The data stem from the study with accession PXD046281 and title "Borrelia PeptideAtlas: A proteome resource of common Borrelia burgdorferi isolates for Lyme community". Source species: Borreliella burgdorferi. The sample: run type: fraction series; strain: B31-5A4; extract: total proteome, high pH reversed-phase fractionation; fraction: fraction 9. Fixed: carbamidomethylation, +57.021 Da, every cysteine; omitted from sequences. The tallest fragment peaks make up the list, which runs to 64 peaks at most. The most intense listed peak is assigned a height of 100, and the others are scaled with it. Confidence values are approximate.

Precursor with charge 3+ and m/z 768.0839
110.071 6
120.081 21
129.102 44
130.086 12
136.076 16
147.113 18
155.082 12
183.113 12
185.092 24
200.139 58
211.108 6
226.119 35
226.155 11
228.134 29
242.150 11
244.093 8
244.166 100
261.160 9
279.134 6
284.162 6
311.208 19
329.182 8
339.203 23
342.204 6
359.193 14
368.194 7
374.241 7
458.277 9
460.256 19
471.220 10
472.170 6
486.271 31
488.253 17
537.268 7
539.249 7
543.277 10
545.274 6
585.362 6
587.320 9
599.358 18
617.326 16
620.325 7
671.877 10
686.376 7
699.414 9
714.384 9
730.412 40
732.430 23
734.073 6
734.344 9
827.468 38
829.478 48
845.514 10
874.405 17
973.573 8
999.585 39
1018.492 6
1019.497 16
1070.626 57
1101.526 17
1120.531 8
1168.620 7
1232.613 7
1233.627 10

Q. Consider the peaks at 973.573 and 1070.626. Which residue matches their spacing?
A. The peaks are 97.053 apart, matching proline (P) with residue mass 97.053.

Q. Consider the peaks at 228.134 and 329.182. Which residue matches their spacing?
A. The residue mass of threonine (T) is 101.048, which matches the gap of 101.048.

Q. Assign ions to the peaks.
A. 147.113 (y1+ +K), 244.166 (y2+ +P), 359.193 (y3+ +D), 585.362 (y5+ +II), 732.430 (y6+ +F), 845.514 (y7+ +I), 973.573 (y9+ +GA), 1070.626 (y10+ +P), 228.134 (b2+ +NL), 329.182 (b3+ +T), 1018.492 (b9+), 1232.613 (b11+ +TL), 129.102 (y1-H2O+), 130.086 (y1-NH3+), 226.155 (y2-H2O+), 211.108 (b2-NH3+), 368.194 (b4-H2O+), 1101.526 (b10-H2O+), 1168.620 (b11-CH4SO+), 200.139 (a2+), 226.119 (internal PGA), 242.150 (internal GAI), 339.203 (internal LPGA), 342.204 (internal IID), 374.241 (internal IFI), 486.271 (internal PGAIF), 599.358 (internal PGAIFI), 120.081 (imm(F)), 1233.627 (b11+ iso1)

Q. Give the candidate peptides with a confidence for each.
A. NLTGIKDM[Oxidation]ETLPGAIFIIDPK (prob. 0.99)